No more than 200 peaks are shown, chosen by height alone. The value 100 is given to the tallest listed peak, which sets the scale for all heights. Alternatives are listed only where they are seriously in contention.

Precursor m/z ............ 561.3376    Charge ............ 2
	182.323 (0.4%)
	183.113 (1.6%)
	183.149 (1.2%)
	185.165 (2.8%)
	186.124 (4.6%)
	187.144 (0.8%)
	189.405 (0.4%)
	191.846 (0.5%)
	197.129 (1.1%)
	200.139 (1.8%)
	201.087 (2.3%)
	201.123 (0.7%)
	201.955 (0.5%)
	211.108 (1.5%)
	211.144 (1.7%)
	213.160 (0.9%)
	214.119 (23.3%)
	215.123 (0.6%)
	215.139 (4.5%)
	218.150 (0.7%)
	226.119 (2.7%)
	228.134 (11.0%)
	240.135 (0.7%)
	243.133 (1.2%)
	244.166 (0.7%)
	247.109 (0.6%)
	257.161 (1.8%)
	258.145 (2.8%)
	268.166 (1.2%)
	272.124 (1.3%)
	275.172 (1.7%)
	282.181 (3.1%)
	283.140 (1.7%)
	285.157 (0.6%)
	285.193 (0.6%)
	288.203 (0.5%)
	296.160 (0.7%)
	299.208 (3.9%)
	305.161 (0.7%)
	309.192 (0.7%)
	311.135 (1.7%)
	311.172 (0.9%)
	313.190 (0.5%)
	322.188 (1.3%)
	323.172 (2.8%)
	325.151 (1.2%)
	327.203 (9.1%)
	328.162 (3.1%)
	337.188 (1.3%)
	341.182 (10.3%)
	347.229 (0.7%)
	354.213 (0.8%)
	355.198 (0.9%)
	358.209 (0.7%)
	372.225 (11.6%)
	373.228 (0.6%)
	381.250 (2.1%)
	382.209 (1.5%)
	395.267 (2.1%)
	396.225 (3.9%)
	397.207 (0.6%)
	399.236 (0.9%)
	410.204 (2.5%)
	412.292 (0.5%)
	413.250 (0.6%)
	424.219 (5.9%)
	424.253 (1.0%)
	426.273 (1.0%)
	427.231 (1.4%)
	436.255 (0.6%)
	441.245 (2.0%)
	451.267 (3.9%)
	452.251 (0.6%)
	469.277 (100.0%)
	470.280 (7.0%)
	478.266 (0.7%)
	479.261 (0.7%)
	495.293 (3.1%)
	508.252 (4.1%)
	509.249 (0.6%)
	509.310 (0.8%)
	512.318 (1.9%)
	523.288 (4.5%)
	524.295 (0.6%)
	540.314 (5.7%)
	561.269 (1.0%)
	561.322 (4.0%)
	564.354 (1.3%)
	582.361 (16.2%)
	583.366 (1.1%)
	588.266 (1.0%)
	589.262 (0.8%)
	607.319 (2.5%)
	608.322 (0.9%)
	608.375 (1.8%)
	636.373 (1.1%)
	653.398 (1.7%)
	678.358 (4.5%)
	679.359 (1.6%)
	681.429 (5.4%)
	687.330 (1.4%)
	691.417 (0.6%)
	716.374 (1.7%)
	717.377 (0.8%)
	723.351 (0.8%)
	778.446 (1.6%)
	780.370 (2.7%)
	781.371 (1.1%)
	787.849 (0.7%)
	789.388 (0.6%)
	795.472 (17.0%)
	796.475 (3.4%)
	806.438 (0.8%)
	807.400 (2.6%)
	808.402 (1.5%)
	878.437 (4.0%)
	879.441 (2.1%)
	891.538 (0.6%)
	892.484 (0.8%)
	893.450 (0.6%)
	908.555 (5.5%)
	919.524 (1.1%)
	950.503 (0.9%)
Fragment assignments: 275.172: y2 +QK | 372.225: y3 +P | 469.277: y4 +P | 582.361: y5 +I | 681.429: y6 +V | 795.472: y7 +N | 908.555: y8 +I | 214.119: b3 +GGV | 327.203: b4 +I | 441.245: b5 +N | 540.314: b6 +V | 653.398: b7 +I | 257.161: y2-H2O | 258.145: y2-NH3 | 354.213: y3-H2O | 355.198: y3-NH3 | 451.267: y4-H2O | 452.251: y4-NH3 | 778.446: y7-NH3 | 891.538: y8-NH3 | 309.192: b4-H2O | 424.219: b5-NH3 | 523.288: b6-NH3 | 636.373: b7-NH3 | 186.124: a3 | 299.208: a4 | 413.250: a5 | 512.318: a6 | 183.149: IP-CO internal | 185.165: VI-CO internal | 200.139: IN-CO internal | 211.144: IP internal | 213.160: VI internal | 226.119: PQ internal | 228.134: IN internal | 323.172: PPQ internal | 424.253: NVIP internal | 426.273: VINV internal | 436.255: IPPQ internal | 215.123: b3 M+1 | 373.228: y3 M+1 | 470.280: y4 M+1 | 524.295: b6-NH3 M+1 | 583.366: y5 M+1 | 796.475: y7 M+1
Call: GGVINVIPPQK, very strong
Modifications: none
Elemental formula: C51H88N14O14
Monoisotopic mass: 1120.6604 Da
Precursor mass error: +0.2 ppm
Share of listed intensity explained: 70%
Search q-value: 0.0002
Source protein: Sulfide dehydrogenase, flavoprotein subunit (fccB-1, Q8KDN1)
Position in protein: 278-288
Organism: Chlorobaculum tepidum

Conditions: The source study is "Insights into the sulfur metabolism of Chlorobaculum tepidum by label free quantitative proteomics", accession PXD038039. Source organism: Chlorobaculum tepidum TLS. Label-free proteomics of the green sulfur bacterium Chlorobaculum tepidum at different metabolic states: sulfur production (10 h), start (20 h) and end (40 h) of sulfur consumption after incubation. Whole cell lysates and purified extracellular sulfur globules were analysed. Cleaved with trypsin. The method of fragmentation was HCD.